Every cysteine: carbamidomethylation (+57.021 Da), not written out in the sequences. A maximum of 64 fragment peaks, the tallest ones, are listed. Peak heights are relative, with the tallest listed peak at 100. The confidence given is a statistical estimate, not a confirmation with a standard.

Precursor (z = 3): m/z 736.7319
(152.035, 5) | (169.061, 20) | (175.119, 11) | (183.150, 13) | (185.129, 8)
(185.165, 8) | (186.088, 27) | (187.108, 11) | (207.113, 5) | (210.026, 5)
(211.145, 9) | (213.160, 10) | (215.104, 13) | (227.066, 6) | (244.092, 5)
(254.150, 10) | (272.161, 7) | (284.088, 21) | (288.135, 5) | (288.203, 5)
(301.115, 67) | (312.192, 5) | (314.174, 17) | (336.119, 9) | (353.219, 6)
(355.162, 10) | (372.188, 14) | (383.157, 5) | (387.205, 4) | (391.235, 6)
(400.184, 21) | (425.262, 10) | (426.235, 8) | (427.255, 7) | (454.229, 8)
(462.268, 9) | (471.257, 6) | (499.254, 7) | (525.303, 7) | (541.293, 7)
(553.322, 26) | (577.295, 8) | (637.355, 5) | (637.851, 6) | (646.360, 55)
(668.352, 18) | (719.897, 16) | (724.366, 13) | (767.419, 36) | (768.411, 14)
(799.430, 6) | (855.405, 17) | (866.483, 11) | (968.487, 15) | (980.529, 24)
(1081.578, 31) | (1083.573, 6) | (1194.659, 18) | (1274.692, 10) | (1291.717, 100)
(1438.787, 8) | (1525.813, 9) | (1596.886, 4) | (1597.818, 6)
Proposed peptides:
1. GQDVVIASFPLTNVVDQHLR, 99%
Modifications: none; Elemental formula: C98H158N28O30; Monoisotopic mass: 2207.1699 Da; Share of listed intensity explained: 82%
Ion assignments: 175.119 y1 | 288.203 y2 | 425.262 y3 | 553.322 y4 | 668.352 y5 | 767.419 y6 | 866.483 y7 | 980.529 y8 | 1081.578 y9 | 541.293 y9++ | 1194.659 y10 | 1291.717 y11 | 646.360 y11++ | 1438.787 y12 | 719.897 y12++ | 1525.813 y13 | 186.088 b2 | 301.115 b3 | 400.184 b4 | 499.254 b5 | 1274.692 y11-NH3 | 637.355 y11-H2O++ | 637.851 y11-NH3++ | 169.061 b2-NH3 | 284.088 b3-NH3 | 383.157 b4-NH3 | 372.188 a4 | 471.257 a5 | 183.150 PL-CO internal | 185.129 IA internal | 185.165 VI-CO internal | 187.108 DV-CO internal | 211.145 PL internal | 213.160 VI internal | 215.104 DV internal | 244.092 QD internal | 254.150 IAS-H2O internal | 272.161 IAS internal | 312.192 PLT internal | 314.174 DVV internal | 426.235 PLTN internal | 427.255 DVVI internal | 525.303 PLTNV internal

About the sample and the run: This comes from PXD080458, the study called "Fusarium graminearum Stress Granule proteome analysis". Organism: Fusarium graminearum. Sample conditions: extract: stress granule-enriched fraction. Digestion: trypsin. Analysis was carried out on Q Exactive.